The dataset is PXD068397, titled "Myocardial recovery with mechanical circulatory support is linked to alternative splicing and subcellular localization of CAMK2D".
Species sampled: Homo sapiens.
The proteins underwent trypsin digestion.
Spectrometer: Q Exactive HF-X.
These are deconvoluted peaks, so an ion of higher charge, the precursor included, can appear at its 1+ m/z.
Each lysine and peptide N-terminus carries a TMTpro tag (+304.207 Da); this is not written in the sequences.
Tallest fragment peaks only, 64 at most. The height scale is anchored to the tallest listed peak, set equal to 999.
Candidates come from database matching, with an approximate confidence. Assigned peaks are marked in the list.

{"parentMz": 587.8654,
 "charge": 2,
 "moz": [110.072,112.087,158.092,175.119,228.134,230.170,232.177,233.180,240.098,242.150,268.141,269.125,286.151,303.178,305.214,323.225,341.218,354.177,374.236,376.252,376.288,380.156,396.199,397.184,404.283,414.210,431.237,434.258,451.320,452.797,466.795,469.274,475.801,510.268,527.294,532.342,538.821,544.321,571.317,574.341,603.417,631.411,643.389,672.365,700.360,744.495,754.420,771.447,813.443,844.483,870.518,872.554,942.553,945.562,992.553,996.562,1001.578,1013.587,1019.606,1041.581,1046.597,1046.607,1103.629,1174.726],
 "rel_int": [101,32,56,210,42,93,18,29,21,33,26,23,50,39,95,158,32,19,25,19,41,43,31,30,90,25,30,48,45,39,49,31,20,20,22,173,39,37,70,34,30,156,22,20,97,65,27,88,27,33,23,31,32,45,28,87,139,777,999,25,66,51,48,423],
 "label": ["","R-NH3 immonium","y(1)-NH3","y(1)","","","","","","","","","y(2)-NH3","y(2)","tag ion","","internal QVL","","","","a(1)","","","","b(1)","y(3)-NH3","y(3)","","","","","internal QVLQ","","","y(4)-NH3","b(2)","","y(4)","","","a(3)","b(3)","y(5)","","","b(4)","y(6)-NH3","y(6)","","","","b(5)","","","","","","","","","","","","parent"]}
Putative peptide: VQVLQQR [0.99]
PTMs: only the fixed ones
Elemental formula: C45[13C]7H92N14[15N]2O14
Error: +0.7 ppm
Intensity explained: 34%
Bond coverage: 6 of 6
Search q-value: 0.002
Protein match: cGMP-dependent 3',5'-cyclic phosphodiesterase (PDE2A, O00408)
Residues: 191-197
Species: Homo sapiens
Measured neutral mass: 1173.716 Da
Residues the ladder does not order: none